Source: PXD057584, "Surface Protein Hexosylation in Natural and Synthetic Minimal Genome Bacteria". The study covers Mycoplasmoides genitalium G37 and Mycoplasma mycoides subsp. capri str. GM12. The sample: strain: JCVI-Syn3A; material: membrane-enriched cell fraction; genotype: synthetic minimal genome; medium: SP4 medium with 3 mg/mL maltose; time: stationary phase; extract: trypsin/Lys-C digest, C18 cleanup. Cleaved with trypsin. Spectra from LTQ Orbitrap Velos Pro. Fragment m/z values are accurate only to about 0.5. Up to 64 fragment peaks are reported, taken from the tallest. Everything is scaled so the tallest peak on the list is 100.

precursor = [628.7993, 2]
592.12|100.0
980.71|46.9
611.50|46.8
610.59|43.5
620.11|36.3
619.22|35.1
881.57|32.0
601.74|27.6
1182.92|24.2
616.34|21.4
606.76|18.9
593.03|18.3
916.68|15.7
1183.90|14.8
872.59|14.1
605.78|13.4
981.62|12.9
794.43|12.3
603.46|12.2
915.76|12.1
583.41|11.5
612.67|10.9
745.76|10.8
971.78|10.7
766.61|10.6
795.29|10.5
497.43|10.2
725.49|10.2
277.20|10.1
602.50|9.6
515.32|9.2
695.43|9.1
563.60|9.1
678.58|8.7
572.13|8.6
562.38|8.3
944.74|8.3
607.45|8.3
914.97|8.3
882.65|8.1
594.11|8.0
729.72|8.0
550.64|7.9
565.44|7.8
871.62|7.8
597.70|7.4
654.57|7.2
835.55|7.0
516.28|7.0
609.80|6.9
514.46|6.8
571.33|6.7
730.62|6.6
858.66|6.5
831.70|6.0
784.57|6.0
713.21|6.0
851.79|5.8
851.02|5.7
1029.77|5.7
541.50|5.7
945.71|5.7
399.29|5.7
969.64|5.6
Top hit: FEVDYNNISR
Chance of being right: 65%
Precursor neutral mass: 1255.584 Da
Assigned peaks: 603.46 = y5, 766.61 = y6, 881.57 = y7, 980.71 = y8, 277.20 = b2, 654.57 = b5, 620.11 = precursor-18^2, 981.62 = y8 iso1